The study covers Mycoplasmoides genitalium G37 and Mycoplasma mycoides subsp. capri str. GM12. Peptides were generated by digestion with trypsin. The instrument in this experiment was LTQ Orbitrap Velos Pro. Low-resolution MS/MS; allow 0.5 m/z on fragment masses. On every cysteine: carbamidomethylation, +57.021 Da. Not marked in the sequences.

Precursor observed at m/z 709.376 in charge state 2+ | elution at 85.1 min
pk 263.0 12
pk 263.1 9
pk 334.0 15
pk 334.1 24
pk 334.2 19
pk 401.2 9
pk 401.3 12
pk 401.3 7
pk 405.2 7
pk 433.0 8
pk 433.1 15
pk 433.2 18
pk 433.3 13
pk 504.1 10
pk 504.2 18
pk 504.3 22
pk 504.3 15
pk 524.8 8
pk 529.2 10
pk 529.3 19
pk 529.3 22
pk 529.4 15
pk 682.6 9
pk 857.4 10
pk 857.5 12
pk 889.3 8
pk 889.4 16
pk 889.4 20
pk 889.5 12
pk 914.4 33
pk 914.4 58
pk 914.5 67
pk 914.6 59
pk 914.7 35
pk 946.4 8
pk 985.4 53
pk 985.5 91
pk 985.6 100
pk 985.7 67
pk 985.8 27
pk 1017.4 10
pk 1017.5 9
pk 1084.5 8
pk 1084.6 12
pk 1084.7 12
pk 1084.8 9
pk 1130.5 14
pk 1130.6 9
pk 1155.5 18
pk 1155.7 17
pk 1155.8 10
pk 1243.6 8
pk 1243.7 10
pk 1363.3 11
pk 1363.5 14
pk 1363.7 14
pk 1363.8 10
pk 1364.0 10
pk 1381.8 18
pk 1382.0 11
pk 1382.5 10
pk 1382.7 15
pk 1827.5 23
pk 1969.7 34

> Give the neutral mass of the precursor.
Taking the proton mass 1.00728 off the m/z and then multiplying by 2 gives 1416.737 Da.

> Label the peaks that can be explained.
401.3 → y3
529.3 → y5
857.5 → y8
914.5 → y9
985.6 → y10
1084.7 → y11
1155.5 → y12
263.0 → b2
334.1 → b3
433.2 → b4
504.3 → b5
889.4 → b9
946.4 → b10
1017.4 → b11
1130.5 → b12
1243.7 → b13
405.2 → a4

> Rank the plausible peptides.
DFAVAGDNVGALLR
Match probability: 0.99